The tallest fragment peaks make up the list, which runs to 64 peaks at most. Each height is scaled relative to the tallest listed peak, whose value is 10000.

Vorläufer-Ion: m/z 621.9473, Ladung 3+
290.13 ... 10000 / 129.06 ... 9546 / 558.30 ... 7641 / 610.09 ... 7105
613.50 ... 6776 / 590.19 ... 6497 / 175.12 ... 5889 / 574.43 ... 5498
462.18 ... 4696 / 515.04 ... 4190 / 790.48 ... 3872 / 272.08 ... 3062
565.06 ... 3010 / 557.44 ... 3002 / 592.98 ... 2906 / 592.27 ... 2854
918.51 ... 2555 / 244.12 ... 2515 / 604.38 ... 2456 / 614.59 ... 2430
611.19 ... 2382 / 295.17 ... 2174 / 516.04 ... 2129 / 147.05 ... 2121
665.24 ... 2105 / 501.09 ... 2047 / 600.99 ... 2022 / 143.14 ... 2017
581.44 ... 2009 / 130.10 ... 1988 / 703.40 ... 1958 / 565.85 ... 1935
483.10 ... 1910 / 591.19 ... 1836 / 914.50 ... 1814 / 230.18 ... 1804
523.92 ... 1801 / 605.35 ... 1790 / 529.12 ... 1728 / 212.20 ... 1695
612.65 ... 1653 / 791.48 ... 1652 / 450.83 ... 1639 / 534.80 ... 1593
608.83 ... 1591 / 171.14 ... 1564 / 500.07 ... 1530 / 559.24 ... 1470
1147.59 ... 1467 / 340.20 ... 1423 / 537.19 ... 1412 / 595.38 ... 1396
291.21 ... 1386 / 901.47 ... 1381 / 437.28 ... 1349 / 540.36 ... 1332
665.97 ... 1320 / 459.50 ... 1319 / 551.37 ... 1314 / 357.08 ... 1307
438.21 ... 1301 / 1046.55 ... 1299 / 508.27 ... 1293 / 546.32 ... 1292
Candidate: EC(+57.02)NNQATQQSLKGDDR
Assignment confidence: 0.99
Theoretical neutral mass: 1862.8177 Da
Cleavages seen: 9 of 15
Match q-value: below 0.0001
Organism: Escherichia coli
Precursor neutral mass: 1862.820 Da
Peaks accounted for: 290.13: y2 or b2, 610.09: y11++, 590.19: y5, 175.12: y1, 574.43: y10++, 462.18: y4, 790.48: y7, 272.08: b2-H2O or y2-H2O, 918.51: y8, 501.09: b4-NH3, 581.44: b10++, 703.40: y6, 591.19: y5 iso1, 523.92: y9++, 791.48: y7 iso1, 500.07: b4-H2O, 1147.59: y10, 1046.55: y9

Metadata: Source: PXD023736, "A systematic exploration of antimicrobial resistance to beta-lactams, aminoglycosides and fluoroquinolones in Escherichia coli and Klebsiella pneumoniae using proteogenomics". Organism: Escherichia coli. The sample: material: cell pellet; medium: Mueller-Hinton II broth; time: overnight culture. Protease used: trypsin. Spectra were recorded on Orbitrap Fusion Lumos using HCD fragmentation. Fragment tolerance: 0.5 m/z.